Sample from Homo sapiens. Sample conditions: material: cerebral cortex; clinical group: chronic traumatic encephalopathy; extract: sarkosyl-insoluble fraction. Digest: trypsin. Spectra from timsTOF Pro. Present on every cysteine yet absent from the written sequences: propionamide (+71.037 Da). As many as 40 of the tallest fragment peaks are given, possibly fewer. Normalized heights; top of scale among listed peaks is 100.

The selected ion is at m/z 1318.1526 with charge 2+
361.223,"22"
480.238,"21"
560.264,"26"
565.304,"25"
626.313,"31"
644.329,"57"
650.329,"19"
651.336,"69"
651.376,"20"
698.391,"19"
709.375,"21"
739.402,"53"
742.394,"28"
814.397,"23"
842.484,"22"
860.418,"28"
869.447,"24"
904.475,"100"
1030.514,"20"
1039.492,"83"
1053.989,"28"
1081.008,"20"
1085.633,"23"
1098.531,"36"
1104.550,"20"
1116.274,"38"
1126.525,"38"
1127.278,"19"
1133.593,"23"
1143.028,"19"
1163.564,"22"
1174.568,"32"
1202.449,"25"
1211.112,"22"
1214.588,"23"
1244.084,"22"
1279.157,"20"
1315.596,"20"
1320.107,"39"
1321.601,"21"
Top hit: (fo)-STLINSLFLTDLYSPEYPGPSHR
Certainty: 30%
Other possibilities: STLINS(fo)LFLTDLYSPEYPGPSHR [5%]; other [65%]
Same sequence; the site is what is uncertain.
Precursor neutral mass: 2634.291 Da
Fragment assignments under the best match: 626.313 = b6-H2O; 644.329 = b6; 650.329 = y6; 739.402 = b7-H2O; 904.475 = b8; 1039.492 = y9; 1126.525 = y10